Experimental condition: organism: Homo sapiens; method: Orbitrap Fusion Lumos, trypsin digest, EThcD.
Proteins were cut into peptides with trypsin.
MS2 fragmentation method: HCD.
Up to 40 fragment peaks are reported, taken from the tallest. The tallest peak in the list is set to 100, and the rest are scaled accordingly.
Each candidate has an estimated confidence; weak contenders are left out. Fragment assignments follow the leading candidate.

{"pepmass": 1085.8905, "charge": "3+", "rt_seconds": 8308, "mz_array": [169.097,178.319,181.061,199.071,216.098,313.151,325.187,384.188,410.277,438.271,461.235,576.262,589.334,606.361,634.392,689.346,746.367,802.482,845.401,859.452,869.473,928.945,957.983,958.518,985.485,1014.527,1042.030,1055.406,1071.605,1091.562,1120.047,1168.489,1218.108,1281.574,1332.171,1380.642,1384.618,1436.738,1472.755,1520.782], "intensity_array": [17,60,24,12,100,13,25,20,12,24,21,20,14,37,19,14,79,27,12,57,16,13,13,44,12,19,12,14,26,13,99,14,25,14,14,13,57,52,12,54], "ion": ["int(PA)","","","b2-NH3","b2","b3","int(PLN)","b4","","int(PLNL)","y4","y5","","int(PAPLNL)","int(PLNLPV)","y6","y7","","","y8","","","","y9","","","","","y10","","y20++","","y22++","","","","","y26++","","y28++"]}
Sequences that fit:
* SQPAPLNLPVPPHNYESDDIIVIGLDKENA: strong
Calculated mass: 3254.6459 Da | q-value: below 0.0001 | Measured neutral mass: 3254.650 Da